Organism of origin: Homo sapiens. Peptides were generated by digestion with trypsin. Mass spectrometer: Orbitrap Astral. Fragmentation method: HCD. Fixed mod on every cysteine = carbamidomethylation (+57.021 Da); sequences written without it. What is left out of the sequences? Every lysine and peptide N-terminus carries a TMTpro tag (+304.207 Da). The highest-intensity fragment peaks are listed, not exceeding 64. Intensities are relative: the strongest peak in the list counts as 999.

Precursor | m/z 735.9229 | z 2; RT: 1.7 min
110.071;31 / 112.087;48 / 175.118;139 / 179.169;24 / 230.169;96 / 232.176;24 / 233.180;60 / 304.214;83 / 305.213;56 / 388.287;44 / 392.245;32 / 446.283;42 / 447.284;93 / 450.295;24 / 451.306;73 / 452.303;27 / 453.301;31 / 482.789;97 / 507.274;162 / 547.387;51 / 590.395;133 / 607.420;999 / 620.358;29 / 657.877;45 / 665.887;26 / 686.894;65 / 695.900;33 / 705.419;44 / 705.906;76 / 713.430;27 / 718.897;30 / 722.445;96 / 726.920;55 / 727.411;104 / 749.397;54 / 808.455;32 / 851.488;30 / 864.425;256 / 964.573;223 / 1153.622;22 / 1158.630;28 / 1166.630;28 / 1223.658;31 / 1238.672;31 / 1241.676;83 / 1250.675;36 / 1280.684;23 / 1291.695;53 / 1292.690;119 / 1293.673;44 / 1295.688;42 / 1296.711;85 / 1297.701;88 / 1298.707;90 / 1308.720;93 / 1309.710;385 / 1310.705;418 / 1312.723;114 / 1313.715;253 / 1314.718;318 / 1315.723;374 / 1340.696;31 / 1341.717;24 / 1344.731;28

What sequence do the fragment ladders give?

Precursor at m/z 735.9229 and 2+, hence neutral mass 1469.831 Da.

y series from the C-terminal end, starting value H2O + H+ (19.018):
y1 175.118: +156.100 = R
y2 607.420: +432.302 = K(+304.21)
y3 722.445: +115.025 = D
y4 851.488: +129.043 = E
y5 964.573: +113.085 = L/I
Beyond the last y ion, up to the whole peptide (MH+): 506.27 = perhaps A + M, or D + S, after taking off the terminal +304.21 (order unknown)

Reading the b ions from the N-terminus, with a proton (1.007) as the start:
b1 392.245: +391.238 = S with the terminal +304.21
b2 507.274: +115.029 = D
b3 620.358: +113.084 = L/I
b4 749.397: +129.039 = E
b5 864.425: +115.028 = D
Difference between MH+ less water and the last b ion: 588.40 = perhaps K(+304.21) + R (order unknown)

Matched peptide: SDLEDKR. Calculated mass: 1469.834 Da. The ladders do not distinguish L from I.

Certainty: almost certain, 99%
Interpreted peaks: 112.087 -> R-NH3 immonium | 175.118 -> y1 | 305.213 -> cleaved tag | 392.245 -> b1 | 482.789 -> y5^2+ | 507.274 -> b2 | 590.395 -> y2-NH3 | 607.420 -> y2 | 620.358 -> b3 | 705.419 -> y3-NH3 | 722.445 -> y3 | 726.920 -> p-H2O^2+ | 727.411 -> p-NH3^2+ | 749.397 -> b4 | 851.488 -> y4 | 864.425 -> b5 | 964.573 -> y5